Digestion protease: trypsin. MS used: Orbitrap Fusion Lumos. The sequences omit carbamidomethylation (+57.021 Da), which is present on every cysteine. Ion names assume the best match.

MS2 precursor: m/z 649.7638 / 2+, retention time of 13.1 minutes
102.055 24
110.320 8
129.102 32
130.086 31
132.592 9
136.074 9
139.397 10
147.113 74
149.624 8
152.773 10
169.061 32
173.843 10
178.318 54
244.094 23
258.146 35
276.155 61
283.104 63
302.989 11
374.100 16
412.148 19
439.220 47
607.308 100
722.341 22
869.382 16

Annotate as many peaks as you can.
y1 = 147.113, y2 = 276.155, y3 = 439.220, y5 = 607.308, y6 = 722.341, y7 = 869.382, y1-H2O = 129.102, y1-NH3 = 130.086, y2-H2O = 258.146, b2-H2O = 169.061, b3-H2O = 283.104, b4-H2O = 412.148, a1 = 102.055, internal NE = 244.094, Imm-Y = 136.074

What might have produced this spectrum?
1) EGNEM(ox)DPAYEK [99%]

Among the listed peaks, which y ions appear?
y1, y2, y3, y5, y6 and y7.

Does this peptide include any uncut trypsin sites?
No missed sites.